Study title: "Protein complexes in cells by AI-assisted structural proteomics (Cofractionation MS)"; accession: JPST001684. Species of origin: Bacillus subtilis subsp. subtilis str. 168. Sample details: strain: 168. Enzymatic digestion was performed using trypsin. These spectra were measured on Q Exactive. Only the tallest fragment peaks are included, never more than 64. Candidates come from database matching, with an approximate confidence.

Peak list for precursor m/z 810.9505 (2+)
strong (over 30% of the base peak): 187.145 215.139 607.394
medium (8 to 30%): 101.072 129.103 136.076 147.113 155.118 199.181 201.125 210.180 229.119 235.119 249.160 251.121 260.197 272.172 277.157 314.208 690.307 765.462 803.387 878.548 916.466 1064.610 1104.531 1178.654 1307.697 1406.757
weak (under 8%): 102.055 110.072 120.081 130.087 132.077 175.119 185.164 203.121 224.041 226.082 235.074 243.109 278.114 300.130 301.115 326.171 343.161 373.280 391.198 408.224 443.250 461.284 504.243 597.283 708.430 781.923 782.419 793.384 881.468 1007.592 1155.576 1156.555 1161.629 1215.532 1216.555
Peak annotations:
102.055 → imm. E
110.072 → imm. H
129.103 → y1-H2O
130.087 → y1-NH3
147.113 → y1
187.145 → a2
201.125 → internal-VE-CO
215.139 → b2
229.119 → internal-VE
235.119 → internal-PH
260.197 → y2
301.115 → internal-ENG
314.208 → b3
343.161 → internal-VEN
373.280 → y3
443.250 → b4
461.284 → internal-PHLL
597.283 → b6-NH3
607.394 → y5
765.462 → y7
878.548 → y8
1007.592 → y9
1064.610 → y10
1161.629 → y11-NH3
1178.654 → y11
1307.697 → y12
1406.757 → y13
Hits: {"TIVENGEIGTPHLLK": "99%"}
Chemical formula: C72H121N19O23; Calculated monoisotopic mass: 1619.8883 Da; Precursor mass error: -1.1 ppm; Species: Bacillus subtilis; Measured neutral mass: 1619.886 Da